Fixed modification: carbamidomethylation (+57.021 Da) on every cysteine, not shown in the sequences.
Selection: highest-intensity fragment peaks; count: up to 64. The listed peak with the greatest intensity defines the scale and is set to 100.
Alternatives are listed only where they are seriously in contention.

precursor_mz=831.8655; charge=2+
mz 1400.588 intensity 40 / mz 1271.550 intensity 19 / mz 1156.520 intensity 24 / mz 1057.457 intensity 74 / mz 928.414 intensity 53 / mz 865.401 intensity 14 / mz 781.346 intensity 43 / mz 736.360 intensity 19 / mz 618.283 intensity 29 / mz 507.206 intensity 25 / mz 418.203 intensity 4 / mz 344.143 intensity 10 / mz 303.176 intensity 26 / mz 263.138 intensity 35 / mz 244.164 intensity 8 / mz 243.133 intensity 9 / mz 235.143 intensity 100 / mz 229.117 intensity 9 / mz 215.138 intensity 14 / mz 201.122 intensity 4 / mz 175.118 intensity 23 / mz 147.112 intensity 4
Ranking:
#1 YVEDVQ[+0.9840]FYAEDAGR - 99%
Molecular formula: C74H103N17O27
Theoretical neutral mass: 1661.7209 Da
Share of listed intensity explained: 89%
Bonds covered: 10 of 13
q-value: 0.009
Observed mass: 1661.716 Da
Order taken from the database: Y1-V2, A9-E10, A12-G13
Ion assignments:
235.143,a2
1057.457,y9
928.414,y8
781.346,y7
1400.588,y12
263.138,b2
618.283,y6
303.176,y3
507.206,b4
1156.520,y10
175.118,y1
1271.550,y11
344.143,int VED
229.117,int VE
418.203,y4
201.122,int VE-CO

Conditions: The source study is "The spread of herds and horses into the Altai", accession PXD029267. Recorded for this sample: organism: Homo sapiens; material: dental calculus (ancient). The peptides result from digestion with trypsin. Instrument: Q Exactive HF.